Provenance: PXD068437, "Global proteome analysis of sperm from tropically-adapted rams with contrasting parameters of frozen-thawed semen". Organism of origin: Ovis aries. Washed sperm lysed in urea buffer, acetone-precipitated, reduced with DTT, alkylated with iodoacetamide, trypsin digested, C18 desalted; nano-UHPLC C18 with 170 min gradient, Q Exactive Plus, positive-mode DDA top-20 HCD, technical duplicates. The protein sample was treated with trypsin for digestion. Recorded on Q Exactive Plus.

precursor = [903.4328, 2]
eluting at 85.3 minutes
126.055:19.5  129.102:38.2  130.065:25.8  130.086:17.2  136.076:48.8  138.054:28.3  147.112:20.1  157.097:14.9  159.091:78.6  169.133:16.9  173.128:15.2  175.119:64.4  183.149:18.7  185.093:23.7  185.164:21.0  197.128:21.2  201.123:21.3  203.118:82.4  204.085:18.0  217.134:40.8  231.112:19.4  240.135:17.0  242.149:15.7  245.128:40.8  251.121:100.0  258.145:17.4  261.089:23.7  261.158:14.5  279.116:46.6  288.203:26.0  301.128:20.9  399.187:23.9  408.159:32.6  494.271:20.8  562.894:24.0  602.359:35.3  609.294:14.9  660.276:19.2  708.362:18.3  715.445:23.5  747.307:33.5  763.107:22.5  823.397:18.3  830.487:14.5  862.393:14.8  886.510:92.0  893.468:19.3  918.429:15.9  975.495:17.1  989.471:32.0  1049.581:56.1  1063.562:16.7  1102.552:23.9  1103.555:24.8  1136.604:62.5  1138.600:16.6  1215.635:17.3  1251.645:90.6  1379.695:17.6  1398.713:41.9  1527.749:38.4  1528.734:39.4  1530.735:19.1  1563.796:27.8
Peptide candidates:
  FMEFDSYGNISNILR: 99%
Elemental formula: C81H120N20O25S
Matched intensity: 39%
Cleavages seen: 10 of 14
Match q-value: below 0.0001
Order not shown by the fragments: F1-M2, G8-N9, S11-I13
Interpreted peaks: 251.121 = a2 | 886.510 = y8 | 1251.645 = y11 | 175.119 = y1 | 1136.604 = y10 | 1049.581 = y9 | 136.076 = Y immonium | 279.116 = b2 | 1398.713 = y12 | 1527.749 = y13 | 602.359 = y5 | 408.159 = b3 | 288.203 = y2 | 715.445 = y6